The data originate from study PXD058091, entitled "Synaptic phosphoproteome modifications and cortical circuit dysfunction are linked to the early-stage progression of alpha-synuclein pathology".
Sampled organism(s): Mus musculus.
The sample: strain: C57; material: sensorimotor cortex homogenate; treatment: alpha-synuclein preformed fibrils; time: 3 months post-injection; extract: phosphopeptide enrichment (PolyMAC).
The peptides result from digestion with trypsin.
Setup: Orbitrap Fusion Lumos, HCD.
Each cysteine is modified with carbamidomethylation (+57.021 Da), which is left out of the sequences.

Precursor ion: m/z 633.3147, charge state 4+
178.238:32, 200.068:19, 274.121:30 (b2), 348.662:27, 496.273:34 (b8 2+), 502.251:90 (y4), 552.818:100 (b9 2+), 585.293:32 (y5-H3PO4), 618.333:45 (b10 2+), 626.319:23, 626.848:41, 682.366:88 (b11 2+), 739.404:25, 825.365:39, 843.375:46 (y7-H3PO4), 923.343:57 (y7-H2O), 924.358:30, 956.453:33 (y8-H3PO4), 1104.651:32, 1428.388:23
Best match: ICKPLHELIMQLLEET[Phospho]PEEK, 90%
Chemical formula: C108H181N26O37PS2
Monoisotopic mass: 2529.2260 Da
Error: +1.5 ppm
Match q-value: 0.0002
Neutral mass: 2529.230 Da
Order taken from the database: I1-C2, K3-L8, L12-T16, P17-K20